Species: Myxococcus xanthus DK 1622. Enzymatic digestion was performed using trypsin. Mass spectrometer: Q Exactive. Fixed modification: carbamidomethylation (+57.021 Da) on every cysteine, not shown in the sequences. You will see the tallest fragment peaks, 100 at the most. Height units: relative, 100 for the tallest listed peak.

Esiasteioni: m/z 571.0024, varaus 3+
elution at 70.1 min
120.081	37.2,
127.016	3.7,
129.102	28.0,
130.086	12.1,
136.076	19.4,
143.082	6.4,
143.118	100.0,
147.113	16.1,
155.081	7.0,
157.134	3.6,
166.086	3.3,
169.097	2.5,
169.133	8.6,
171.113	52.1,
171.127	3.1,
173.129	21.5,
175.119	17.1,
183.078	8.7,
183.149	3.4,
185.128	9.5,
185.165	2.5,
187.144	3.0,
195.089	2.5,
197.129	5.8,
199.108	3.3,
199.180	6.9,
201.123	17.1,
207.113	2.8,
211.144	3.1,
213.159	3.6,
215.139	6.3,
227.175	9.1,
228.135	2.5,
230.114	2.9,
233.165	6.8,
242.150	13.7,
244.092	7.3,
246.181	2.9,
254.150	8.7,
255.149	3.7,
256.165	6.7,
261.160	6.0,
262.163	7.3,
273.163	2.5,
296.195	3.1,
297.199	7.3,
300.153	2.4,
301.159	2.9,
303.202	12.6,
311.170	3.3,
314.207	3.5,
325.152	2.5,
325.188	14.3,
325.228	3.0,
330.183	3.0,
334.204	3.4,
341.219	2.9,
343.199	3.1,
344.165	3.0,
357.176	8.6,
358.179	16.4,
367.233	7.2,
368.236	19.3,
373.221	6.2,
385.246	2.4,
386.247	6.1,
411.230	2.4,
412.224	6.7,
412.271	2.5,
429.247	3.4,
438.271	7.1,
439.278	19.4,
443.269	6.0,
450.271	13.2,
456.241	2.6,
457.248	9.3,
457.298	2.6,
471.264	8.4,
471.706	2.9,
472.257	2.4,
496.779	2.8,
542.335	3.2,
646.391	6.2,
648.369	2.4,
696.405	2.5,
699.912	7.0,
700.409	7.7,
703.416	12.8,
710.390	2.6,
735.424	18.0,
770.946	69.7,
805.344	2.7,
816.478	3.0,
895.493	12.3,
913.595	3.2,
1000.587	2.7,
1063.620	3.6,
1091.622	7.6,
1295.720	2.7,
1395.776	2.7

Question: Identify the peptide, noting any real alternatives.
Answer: AVAALREPSLGPVFGVK (confidence 0.99)

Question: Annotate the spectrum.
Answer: a2 (143.12), y15++ (770.95), b2 (171.11), immonium F (120.08), y1-H2O (129.10), SL-CO internal (173.13), y14++ (735.42), SL internal (201.12), y1 (147.11), b3 (242.15), y4 (450.27), y7 (703.42), y3 (303.20), b9 (895.49), y1-NH3 (130.09), AL internal (185.13), GPV internal (254.15), PV-CO internal (169.13), y13++ iso1 (700.41), LGPV internal (367.23), GP internal (155.08), y13++ (699.91), AAL internal (256.17), AA internal (143.08), y6 (646.39), y9-H2O++ (443.27), PV internal (197.13), AL-CO internal (157.13), y2 (246.18), y10 (1000.59)

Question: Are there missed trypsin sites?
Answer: Missed cleavages: 1; C-terminal to R6.